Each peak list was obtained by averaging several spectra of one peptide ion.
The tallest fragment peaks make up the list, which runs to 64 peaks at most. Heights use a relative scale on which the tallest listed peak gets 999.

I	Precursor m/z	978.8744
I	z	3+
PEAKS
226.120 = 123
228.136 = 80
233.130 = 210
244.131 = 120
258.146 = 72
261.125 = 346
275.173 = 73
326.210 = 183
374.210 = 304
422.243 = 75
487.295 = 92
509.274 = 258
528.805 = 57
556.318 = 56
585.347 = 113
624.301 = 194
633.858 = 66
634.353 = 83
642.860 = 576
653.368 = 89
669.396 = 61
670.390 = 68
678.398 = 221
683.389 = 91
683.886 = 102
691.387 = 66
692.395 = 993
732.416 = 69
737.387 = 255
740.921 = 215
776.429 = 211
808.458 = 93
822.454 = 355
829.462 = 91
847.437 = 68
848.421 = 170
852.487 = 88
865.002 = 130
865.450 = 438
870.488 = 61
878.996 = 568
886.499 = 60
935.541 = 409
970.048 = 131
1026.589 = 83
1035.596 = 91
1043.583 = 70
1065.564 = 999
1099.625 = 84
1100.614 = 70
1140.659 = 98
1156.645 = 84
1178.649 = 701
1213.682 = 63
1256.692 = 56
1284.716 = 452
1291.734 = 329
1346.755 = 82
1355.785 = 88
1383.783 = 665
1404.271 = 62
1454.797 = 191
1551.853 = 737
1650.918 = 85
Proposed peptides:
* KDFGKRPQVLDVPYLLSIQLDSFQK | 99%
Molecular formula: C136H216N34O38
Share of listed intensity explained: 87%
Bond coverage: 16 of 24
Source protein: DNA-directed RNA polymerase subunit beta (rpoB, P0A8V2)
Residues: 13-37
Taxon: Escherichia coli
Order not fixed by the main ion series: K1-D2, F3-R6, P7-V9, S17-I18, Q24-K25
Fragment matches: 226.120 b2-H2O, 228.136 int QV, 233.130 int PY-CO, 244.131 b2, 258.146 y2-NH3, 261.125 int PY, 275.173 y2, 374.210 int PYL, 422.243 y3, 487.295 int PYLL, 509.274 y4, 528.805 b9 2+, 585.347 b10 2+, 624.301 y5, 633.858 b11-H2O 2+, 634.353 b11-NH3 2+, 642.860 b11 2+, 683.389 b12-H2O 2+, 683.886 b12-NH3 2+, 692.395 b12 2+, 732.416 b6, 737.387 y6, 740.921 b13 2+, 776.429 y13 2+, 822.454 b14 2+, 847.437 y7-H2O, 848.421 y7-NH3, 865.450 y7, 870.488 b15-NH3 2+, 878.996 b15 2+, 935.541 b16 2+, 970.048 b17-H2O 2+, 1026.589 b18-H2O 2+, 1035.596 b18 2+, 1065.564 y9, 1099.625 b19 2+, 1178.649 y10, 1213.682 b21 2+, 1284.716 b11, 1291.734 y11, 1355.785 a12, 1383.783 b12, 1454.797 y12, 1551.853 y13, 1650.918 y14

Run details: The biological material was derived from Escherichia coli. Fragmentation used: HCD.